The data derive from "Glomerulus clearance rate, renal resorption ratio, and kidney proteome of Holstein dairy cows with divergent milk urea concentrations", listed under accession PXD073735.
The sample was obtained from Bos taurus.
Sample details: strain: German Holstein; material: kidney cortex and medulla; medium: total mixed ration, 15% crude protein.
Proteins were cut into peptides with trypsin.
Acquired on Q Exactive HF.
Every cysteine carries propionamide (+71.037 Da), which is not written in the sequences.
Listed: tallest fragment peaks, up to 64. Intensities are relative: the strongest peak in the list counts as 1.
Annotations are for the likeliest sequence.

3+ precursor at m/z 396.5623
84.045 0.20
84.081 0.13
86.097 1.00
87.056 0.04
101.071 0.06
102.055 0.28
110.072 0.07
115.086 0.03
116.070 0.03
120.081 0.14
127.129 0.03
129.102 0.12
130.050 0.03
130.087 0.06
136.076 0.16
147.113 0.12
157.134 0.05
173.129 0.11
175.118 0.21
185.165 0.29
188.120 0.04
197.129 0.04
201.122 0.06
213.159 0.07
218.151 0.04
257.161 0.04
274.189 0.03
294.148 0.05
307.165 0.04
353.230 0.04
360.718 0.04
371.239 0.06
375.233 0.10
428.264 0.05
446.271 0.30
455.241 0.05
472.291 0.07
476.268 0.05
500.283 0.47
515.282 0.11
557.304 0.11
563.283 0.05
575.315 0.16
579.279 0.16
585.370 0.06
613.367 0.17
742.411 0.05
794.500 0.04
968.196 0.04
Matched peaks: 84.05 is immonium E-18; 86.10 is immonium L/I; 102.06 is immonium E; 173.13 is int. TV-28; 175.12 is y1; 188.12 is y3^2; 201.12 is int. TV; 257.16 is y2-17; 274.19 is y2; 353.23 is b3-18; 371.24 is b3; 375.23 is y3; 428.26 is y4-18; 446.27 is y4; 472.29 is a4; 500.28 is b4; 557.30 is y5-18; 575.32 is y5; 585.37 is a5; 613.37 is b5; 742.41 is b6
Top candidate: RLTELEATVR
ID confidence: 99%
Formula: C50H90N16O17
Monoisotopic mass: 1186.6670 Da
Precursor mass error: -1.6 ppm
Share of listed intensity explained: 63%
Cleavages seen: 7 of 9
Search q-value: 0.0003
Species: Bos taurus
Stretches of unproven order: R1-T3